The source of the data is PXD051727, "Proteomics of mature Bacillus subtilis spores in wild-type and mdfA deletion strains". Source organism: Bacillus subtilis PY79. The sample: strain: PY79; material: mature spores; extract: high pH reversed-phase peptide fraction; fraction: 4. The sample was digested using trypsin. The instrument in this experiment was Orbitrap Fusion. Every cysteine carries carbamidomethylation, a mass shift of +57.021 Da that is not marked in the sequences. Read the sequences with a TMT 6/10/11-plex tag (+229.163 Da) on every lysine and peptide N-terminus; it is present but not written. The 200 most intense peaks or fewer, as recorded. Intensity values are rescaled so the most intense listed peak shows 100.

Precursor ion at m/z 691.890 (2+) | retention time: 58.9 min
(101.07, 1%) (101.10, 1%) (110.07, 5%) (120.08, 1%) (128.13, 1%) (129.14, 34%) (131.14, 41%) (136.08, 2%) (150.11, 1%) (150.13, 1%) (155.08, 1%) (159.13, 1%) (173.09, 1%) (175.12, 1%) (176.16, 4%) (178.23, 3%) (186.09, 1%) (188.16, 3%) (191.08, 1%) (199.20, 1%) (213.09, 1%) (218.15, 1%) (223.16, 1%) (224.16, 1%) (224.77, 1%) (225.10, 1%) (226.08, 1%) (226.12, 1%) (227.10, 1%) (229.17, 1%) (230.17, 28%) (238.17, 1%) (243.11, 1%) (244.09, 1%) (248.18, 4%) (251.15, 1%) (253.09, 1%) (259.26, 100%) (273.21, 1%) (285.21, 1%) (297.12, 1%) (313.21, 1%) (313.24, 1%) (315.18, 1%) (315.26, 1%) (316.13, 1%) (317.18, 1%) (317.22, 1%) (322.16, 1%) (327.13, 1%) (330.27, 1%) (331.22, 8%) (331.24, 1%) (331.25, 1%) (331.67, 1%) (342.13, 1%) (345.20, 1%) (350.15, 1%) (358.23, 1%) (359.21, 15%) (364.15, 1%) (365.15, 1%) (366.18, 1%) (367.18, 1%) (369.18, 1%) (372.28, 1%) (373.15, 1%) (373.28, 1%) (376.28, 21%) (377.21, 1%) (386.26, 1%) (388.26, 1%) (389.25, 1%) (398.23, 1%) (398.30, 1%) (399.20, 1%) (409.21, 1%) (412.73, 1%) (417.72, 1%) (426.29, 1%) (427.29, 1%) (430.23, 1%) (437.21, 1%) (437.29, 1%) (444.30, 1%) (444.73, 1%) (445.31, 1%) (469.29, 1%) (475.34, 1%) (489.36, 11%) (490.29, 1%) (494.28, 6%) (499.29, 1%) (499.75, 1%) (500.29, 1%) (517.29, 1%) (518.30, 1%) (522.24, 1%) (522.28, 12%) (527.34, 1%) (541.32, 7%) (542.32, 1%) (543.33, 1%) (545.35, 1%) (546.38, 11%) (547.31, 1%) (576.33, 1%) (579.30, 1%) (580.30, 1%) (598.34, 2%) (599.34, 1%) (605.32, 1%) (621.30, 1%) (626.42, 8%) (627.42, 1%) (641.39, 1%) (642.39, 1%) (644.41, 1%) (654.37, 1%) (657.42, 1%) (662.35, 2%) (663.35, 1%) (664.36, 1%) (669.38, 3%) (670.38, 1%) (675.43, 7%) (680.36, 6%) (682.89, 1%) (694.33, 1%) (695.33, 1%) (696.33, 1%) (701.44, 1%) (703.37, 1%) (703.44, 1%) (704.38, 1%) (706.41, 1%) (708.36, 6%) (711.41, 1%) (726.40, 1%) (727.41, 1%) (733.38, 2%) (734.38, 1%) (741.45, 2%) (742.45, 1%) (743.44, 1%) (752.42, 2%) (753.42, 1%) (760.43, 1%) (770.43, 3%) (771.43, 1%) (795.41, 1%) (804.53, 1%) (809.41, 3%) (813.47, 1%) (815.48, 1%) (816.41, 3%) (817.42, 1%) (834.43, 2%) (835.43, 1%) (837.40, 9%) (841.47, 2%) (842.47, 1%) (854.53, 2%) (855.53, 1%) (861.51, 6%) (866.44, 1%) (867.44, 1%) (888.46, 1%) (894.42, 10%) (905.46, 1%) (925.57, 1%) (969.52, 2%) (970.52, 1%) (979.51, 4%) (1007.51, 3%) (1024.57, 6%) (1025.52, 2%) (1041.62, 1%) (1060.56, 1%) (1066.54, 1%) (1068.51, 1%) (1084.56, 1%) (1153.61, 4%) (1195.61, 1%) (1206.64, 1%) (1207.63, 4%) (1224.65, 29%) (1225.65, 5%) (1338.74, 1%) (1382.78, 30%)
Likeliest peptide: EYWEGLK (prob. 0.99)
PTMs: only the fixed ones
Calculated monoisotopic mass: 1381.7647 Da
Matched intensity: 50%
Cleavages seen: 6 of 6
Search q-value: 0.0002
From protein: Foldase protein PrsA (prsA, P24327)
Protein positions: 128-134
Interpreted peaks: 128.13 tag reporter, 129.14 tag reporter, 131.14 tag reporter, 136.08 imm(Y), 230.17 whole tag, 331.22 a1, 359.21 b1, 373.15 int(WEG), 376.28 y1, 489.36 y2, 494.28 a2, 522.28 b2, 546.38 y3, 657.42 y4-H2O, 675.43 y4, 680.36 a3, 682.89 precursor-H2O²⁺, 708.36 b3, 809.41 a4, 837.40 b4, 861.51 y5, 894.42 b5, 979.51 a6, 1007.51 b6, 1024.57 y6, 1382.78 precursor